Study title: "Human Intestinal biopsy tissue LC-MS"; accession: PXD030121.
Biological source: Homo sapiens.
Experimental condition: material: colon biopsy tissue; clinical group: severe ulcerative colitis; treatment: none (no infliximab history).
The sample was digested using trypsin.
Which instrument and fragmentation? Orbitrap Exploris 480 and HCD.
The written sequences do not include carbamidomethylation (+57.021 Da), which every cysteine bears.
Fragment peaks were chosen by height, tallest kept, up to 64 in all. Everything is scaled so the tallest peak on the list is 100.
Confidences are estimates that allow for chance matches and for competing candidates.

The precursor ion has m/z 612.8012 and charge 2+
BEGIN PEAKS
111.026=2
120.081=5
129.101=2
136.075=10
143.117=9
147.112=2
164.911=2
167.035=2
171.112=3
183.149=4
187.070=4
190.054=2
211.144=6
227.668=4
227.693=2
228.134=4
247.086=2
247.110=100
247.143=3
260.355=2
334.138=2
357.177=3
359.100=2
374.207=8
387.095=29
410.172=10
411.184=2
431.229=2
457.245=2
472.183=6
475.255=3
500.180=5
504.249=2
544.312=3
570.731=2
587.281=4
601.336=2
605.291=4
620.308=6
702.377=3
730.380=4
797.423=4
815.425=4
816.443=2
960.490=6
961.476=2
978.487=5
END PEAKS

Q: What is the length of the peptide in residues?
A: The peptide has 11 residues.

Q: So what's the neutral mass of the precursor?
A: 1223.588 Da. Working: subtract the proton mass 1.00728 from the m/z, then multiply by 2.

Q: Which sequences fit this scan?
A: GLGEFTPLYPM
Estimated probability: 99%

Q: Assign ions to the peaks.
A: 247.110: y2, 136.075: imm. Y, 410.172: y3, 143.117: a2, 374.207: internal-PLY, 960.490: b9-H2O, 211.144: internal-PL, 620.308: y5, 120.081: imm. F, 978.487: b9, 587.281: b6-H2O, 815.425: b8, 228.134: b3, 183.149: internal-PL-CO, 797.423: b8-H2O, 187.070: internal-GE, 605.291: b6, 171.112: b2, 357.177: b4, 475.255: internal-TPLY, 504.249: b5, 334.138: internal-GEF

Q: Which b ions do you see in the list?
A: b2, b3, b4, b5, b6, b8 and b9.

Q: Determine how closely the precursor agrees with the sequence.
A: The calculated m/z is 612.8021, so the error is -1.5 ppm.